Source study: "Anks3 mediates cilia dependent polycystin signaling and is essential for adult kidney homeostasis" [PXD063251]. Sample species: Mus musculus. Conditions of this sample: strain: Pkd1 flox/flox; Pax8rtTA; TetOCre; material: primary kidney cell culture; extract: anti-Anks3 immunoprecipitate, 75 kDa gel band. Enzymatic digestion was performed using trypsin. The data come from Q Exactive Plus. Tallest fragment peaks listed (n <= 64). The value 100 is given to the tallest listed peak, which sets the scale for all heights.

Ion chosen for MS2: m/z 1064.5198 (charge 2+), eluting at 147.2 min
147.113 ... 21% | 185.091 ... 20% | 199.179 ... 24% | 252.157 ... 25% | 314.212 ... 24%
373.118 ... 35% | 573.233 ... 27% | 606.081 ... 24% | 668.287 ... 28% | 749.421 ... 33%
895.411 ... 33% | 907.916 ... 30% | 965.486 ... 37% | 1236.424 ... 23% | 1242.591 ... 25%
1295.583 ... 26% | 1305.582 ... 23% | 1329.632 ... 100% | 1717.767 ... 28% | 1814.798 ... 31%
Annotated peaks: 147.113 (y1 +K); 749.421 (y7); 965.486 (y9 +TD); 1242.591 (y11 +NY); 1329.632 (y12 +S); 1717.767 (y15 +C(+57.02)DL); 1814.798 (y16 +P); 907.916 (y16++); 314.212 (b3 +ILS); 199.179 (a2); 185.091 (internal SP); 373.118 (internal PC(+57.02)D); 573.233 (internal PC(+57.02)DLS)
Suggested sequence: ILSPC(+57.02)DLSNYTDLAMSTVK
How sure: strong
Calculated monoisotopic mass: 2127.0228 Da | Protein's organism: Mus musculus | Precursor neutral mass: 2127.025 Da | Specificity: one end was not made by the enzyme